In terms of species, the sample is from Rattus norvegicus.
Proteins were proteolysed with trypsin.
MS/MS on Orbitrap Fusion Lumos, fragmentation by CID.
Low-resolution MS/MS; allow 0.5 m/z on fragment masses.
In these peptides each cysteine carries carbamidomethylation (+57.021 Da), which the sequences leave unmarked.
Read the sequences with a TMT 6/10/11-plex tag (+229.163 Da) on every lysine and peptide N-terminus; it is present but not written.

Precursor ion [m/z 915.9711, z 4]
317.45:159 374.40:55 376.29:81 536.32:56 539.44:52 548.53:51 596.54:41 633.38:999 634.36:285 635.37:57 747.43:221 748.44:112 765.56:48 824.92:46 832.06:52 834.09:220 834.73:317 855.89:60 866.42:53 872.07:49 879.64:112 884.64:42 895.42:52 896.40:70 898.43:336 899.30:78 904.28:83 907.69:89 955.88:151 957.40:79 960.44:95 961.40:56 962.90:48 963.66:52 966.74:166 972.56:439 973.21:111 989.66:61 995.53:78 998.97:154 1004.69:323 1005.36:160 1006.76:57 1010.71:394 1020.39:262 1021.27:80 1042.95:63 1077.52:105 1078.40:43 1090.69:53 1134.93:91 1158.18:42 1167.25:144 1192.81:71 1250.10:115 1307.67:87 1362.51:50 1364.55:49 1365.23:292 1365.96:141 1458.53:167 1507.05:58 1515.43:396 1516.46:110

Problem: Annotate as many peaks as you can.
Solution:
376.29 y1+
536.32 y2+
633.38 y3+
317.45 y3++
747.43 y4+
374.40 y4++
539.44 b3+
765.56 b5+
866.42 b6+
834.09 b11++
898.43 b12++
955.88 b13++
1020.39 b14++
1134.93 b16++
1250.10 b18++
1307.67 b19++
1364.55 b20++
1077.52 b15++ or b8-H2O+
634.36 y3+ isotope
748.44 y4+ isotope

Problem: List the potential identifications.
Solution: LVPILTQTLTKQDENDDDDDWNPCK 0.99

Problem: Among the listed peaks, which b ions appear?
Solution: b3, b5, b6, b11, b12, b13, b14, b16, b18, b19 and b20.